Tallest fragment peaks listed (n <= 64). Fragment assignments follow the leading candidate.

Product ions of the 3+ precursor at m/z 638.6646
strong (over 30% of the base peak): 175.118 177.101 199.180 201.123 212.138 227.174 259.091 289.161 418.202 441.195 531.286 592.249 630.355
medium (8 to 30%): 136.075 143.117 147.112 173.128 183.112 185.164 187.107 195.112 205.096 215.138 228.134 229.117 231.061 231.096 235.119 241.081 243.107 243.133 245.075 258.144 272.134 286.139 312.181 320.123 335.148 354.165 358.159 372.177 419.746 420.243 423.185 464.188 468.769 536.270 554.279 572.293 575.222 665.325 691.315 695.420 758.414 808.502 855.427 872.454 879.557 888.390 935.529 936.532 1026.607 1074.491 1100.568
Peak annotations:
175.118	y(1) +R
289.161	y(2) +N
418.202	y(3) +E
531.286	y(4) +I
630.355	y(5) +V
758.414	y(6) +Q
872.454	y(7) +N
1100.568	y(9) +DL
259.091	b(2) +EE
372.177	b(3) +I
572.293	b(5) +SL
272.134	y(2)-NH3
855.427	y(7)-NH3
241.081	b(2)-H2O
354.165	b(3)-H2O
441.195	b(4)-H2O
554.279	b(5)-H2O
231.096	a(2)
358.159	int(LED)
Likeliest peptide: EEISLLEDLNQVIENR, 0.99
Mods: none
Molecular formula: C81H136N22O31
Source protein: Sarcalumenin (SRL, F1RK48)
Position in protein: 641-656
Protein's organism: Sus scrofa
Observed mass: 1912.972 Da
Residues the ladder does not order: S4-L5, L6-E7, D8-L9

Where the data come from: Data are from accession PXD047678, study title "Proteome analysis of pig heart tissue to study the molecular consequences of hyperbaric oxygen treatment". The origin of the sample is Sus scrofa domesticus. Sample conditions: material: heart tissue (left ventricle); treatment: control (normobaric ventilation); extract: Triton X-100 insoluble pellet (myofilaments). The digest was prepared with trypsin. Spectra were recorded on Q Exactive using HCD fragmentation.